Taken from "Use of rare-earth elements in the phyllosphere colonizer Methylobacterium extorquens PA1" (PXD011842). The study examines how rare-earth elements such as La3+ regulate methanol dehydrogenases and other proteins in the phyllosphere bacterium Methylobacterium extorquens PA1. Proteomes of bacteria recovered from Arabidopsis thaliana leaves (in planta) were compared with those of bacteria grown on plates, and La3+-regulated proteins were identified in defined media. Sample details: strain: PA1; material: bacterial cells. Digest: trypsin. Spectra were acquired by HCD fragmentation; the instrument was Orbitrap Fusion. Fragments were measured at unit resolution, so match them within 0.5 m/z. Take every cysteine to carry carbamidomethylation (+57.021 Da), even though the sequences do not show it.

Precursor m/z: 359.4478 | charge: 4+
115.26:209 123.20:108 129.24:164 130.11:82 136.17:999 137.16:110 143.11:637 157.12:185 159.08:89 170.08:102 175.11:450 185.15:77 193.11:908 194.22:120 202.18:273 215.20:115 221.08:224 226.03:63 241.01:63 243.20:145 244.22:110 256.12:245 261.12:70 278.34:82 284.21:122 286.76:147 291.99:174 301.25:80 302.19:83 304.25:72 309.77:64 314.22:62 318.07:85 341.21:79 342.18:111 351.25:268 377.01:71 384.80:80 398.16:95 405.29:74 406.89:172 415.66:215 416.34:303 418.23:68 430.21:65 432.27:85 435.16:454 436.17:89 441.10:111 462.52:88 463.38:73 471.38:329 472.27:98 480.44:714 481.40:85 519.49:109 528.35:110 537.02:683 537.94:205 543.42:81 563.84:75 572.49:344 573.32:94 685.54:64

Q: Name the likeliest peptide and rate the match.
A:
#1 GYAALEEELKRR 99%

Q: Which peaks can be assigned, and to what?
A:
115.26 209 ?
123.20 108 ?
129.24 164 ?
130.11 82 ?
136.17 999 immonium Y
137.16 110 ?
143.11 637 ?
157.12 185 ?
159.08 89 ?
170.08 102 ?
175.11 450 y1+
185.15 77 ?
193.11 908 a2+
194.22 120 ?
202.18 273 ?
215.20 115 ?
221.08 224 b2+
226.03 63 ?
241.01 63 ?
243.20 145 ?
244.22 110 ?
256.12 245 ?
261.12 70 ?
278.34 82 ?
284.21 122 ?
286.76 147 ?
291.99 174 b3+
301.25 80 ?
302.19 83 ?
304.25 72 ?
309.77 64 ?
314.22 62 y2-NH3+
318.07 85 ?
341.21 79 ?
342.18 111 ?
351.25 268 ?
377.01 71 ?
384.80 80 ?
398.16 95 ?
405.29 74 ?
406.89 172 ?
415.66 215 y6++
416.34 303 ?
418.23 68 ?
430.21 65 ?
432.27 85 b8++
435.16 454 ?
436.17 89 ?
441.10 111 ?
462.52 88 ?
463.38 73 ?
471.38 329 ?
472.27 98 ?
480.44 714 y7++
481.40 85 ?
519.49 109 ?
528.35 110 ?
537.02 683 y8++
537.94 205 ?
543.42 81 ?
563.84 75 ?
572.49 344 y4+ or y9++
573.32 94 ?
685.54 64 ?

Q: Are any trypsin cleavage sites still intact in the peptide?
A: The peptide has 2, after K10 and R11.